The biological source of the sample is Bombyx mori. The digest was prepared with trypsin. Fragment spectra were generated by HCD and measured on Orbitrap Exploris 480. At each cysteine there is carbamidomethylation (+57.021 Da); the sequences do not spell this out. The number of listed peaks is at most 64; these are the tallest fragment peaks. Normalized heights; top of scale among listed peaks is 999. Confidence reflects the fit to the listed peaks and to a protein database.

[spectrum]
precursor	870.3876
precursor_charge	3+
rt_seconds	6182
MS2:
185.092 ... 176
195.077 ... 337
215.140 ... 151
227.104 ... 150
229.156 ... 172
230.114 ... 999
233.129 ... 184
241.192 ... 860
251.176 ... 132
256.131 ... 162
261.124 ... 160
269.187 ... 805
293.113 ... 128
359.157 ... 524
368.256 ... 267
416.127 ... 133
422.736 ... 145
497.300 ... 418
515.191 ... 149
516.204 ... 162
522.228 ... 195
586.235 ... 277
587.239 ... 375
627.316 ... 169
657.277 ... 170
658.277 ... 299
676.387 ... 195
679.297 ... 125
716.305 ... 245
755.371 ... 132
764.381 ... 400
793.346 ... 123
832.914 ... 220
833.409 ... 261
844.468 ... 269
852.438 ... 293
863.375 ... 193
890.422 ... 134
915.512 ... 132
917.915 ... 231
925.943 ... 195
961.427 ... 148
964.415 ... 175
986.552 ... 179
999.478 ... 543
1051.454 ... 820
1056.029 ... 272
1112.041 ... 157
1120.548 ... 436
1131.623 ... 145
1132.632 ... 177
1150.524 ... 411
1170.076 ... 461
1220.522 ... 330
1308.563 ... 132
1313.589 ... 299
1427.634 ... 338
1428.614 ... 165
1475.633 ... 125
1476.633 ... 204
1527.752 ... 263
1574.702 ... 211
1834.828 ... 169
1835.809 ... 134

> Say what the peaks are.
  522.228 y4
  716.305 y6
  863.375 y7
  964.415 y8
  1051.454 y9
  1150.524 y10
  1313.589 y11
  1427.634 y12
  1574.702 y13
  1834.828 y15
  917.915 y15²⁺
  961.427 y16²⁺
  230.114 b2
  359.157 b3

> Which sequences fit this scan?
- TQELTDSPYFNYVSTFGHEMDK, 99%

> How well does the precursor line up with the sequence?
Using the theoretical m/z of 870.3882, one obtains an error of -0.7 ppm.